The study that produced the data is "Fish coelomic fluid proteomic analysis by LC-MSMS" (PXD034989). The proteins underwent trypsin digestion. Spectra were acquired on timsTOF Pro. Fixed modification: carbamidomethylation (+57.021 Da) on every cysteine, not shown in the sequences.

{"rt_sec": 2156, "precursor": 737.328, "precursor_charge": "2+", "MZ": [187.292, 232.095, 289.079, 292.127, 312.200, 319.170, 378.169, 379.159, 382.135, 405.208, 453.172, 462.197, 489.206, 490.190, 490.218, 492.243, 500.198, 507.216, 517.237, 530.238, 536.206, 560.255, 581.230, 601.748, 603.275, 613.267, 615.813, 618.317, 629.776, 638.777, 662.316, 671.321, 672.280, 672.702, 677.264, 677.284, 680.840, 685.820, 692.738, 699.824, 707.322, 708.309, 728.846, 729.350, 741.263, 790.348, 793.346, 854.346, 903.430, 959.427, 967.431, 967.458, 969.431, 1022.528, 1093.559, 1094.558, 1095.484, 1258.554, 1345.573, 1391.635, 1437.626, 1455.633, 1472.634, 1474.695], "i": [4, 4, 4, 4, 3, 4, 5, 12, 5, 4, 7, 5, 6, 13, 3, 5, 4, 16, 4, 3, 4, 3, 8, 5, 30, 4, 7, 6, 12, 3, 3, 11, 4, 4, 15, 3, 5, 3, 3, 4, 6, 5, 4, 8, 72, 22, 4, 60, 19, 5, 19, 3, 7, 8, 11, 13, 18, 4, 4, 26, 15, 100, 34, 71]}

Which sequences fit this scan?
QSYQLLCM[Oxidation]DGSR - 0.99

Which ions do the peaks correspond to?
319.170 y3, 581.230 y5, 741.263 y6, 854.346 y7, 967.431 y8, 1095.484 y9, 1258.554 y10, 629.776 y10^2+, 1345.573 y11, 379.159 b3, 507.216 b4, 677.264 y6-CH4SO, 790.348 y7-CH4SO, 903.430 y8-CH4SO, 489.206 b4-H2O, 490.190 b4-NH3, 603.275 b5-NH3, 405.208 int YQL, 492.243 int SYQL